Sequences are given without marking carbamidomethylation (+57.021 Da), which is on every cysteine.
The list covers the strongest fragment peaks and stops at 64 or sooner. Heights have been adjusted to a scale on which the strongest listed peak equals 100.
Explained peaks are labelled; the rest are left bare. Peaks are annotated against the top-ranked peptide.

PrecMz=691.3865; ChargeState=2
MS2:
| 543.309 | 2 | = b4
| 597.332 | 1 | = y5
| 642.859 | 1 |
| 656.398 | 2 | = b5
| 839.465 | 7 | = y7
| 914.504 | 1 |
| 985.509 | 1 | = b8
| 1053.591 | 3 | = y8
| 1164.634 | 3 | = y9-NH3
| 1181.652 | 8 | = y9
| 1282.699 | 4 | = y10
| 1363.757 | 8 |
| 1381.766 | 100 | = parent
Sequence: VTQK[hydroxyisobutyryl]LEEALHK (0.90)
Chemical formula: C61H104N16O20; Theoretical neutral mass: 1380.7613 Da; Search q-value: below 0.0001; Source protein: Sorting nexin-18 (Snx18, Q91ZR2); Taxon: Mus musculus

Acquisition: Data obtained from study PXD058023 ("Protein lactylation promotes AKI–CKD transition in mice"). In terms of species, the sample is from Mus musculus. Recorded for this sample: material: kidney. Proteins were digested with trypsin. Instrument: timsTOF Pro. Where isotope peaks gave a fragment's charge, it was converted to its singly charged m/z.